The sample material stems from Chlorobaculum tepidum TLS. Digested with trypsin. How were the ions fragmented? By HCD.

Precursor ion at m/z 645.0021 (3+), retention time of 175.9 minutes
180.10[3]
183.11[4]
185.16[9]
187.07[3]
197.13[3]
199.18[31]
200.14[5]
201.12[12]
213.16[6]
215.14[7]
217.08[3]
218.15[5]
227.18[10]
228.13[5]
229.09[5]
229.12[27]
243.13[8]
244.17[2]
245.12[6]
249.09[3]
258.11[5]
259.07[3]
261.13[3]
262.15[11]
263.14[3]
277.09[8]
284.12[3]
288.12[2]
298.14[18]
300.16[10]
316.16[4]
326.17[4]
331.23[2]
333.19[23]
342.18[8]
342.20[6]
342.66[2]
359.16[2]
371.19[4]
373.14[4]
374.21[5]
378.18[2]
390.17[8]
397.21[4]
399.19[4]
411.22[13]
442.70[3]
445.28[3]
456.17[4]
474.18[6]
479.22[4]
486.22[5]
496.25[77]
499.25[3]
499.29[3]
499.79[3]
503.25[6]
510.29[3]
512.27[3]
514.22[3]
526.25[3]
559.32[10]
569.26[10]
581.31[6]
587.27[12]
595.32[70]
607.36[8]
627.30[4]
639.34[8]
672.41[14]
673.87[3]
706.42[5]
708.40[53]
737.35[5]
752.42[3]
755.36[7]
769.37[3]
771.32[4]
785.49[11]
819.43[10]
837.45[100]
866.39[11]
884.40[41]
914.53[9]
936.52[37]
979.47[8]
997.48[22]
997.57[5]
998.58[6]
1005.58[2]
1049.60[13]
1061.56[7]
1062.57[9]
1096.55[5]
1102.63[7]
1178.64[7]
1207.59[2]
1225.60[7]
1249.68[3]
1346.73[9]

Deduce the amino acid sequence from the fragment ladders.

Precursor m/z 645.0021, charge 3+, neutral mass 1931.984 Da.

Beginning at water plus a proton (19.018), read the y ions from the C-terminus:
y2 262.15: +243.13 = a gap, perhaps D + K, or R + S
y3 333.19: +71.04 = A
y4 496.25: +163.06 = Y
y5 595.32: +99.07 = V
y6 708.40: +113.08 = L/I
y7 837.45: +129.05 = E
y8 936.52: +99.07 = V
y9 1049.60: +113.08 = L/I
y10 1178.64: +129.04 = E
y11 1249.68: +71.04 = A
y12 1346.73: +97.05 = P
From the final y ion to the full peptide (MH+): 586.26 = an unassigned stretch

b-ion series, N-terminus onward, starting at 1.007 (a proton):
b2 229.12: +228.11 = a gap, perhaps D + L/I, or E + V, or M + P
b3 300.16: +71.04 = A
b4 371.19: +71.03 = A
b5 486.22: +115.03 = D
b6 587.27: +101.05 = T
b8 755.36: +168.09 = a gap, perhaps A + P
b9 884.40: +129.04 = E
b10 997.48: +113.08 = L/I
b11 1096.55: +99.07 = V
b12 1225.60: +129.05 = E

Result: [gap 228.11]AADTPAELVELVYA[gap 243.13], incomplete where a mass is shown. Any L could be I.

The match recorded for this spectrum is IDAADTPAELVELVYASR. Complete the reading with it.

ID accounts for the 228.11 gap (calc. 228.111).
SR accounts for the 243.13 gap (calc. 243.133).
Peptide mass: 1931.984 Da (calculated).

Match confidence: very high
Interpreted peaks:
ion	m/z
y(2)	262.15
y(3)	333.19
y(4)	496.25
y(5)	595.32
y(6)	708.40
y(7)	837.45
y(8)	936.52
y(9)	1049.60
y(10)	1178.64
y(11)	1249.68
y(12)	1346.73
y(12) 2+	673.87
b(2)	229.12
b(3)	300.16
b(4)	371.19
b(5)	486.22
b(6)	587.27
b(8)	755.36
b(9)	884.40
b(10)	997.48
b(11)	1096.55
b(12)	1225.60
y(2)-NH3	245.12
y(3)-NH3	316.16
y(4)-NH3	479.22
y(7)-H2O	819.43
b(6)-H2O	569.26
b(8)-H2O	737.35
b(9)-H2O	866.39
b(10)-H2O	979.47
b(12)-H2O	1207.59
a(2)	201.12
internal-LV-CO	185.16
internal-DA	187.07
internal-LV	213.16
internal-EL-CO	215.14
internal-DT	217.08
internal-EL	243.13
internal-DAA	258.11
internal-VY	263.14
internal-ADT	288.12
internal-PAE	298.14
internal-ELV	342.20
internal-AADT	359.16
internal-DAAD	373.14
internal-TPAE	399.19
internal-PAEL	411.22
internal-PAELV	510.29
internal-PAELVE	639.34